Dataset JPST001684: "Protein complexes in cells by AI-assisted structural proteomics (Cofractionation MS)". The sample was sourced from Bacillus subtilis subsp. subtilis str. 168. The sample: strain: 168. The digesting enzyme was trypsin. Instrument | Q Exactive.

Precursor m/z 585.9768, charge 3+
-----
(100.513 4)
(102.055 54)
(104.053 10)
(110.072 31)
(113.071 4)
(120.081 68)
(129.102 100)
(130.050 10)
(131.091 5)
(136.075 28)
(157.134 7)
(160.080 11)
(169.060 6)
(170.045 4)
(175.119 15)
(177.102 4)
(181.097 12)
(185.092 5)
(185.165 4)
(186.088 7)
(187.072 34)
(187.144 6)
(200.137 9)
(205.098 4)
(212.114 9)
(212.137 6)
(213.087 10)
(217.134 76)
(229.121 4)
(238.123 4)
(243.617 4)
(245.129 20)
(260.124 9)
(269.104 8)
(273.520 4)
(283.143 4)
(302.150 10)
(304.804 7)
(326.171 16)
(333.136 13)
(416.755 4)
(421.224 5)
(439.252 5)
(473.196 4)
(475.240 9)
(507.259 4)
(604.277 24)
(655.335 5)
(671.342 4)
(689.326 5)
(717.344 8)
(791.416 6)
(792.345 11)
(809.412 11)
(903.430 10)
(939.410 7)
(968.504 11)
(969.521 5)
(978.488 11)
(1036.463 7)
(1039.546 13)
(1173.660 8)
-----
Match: GQGIREVIDAIEHYR (confidence 0.99)
Chemical formula: C76H122N24O24 | Error: +1.2 ppm | Intensity explained: 26%
Assigned peaks: 102.055 immonium E, 110.072 immonium H, 136.075 immonium Y, 169.060 b2-17, 175.119 y1, 186.088 b2, 238.123 y3^2, 475.240 y3, 604.277 y4, 791.416 b14^2, 903.430 y7, 968.504 b9, 1039.546 b10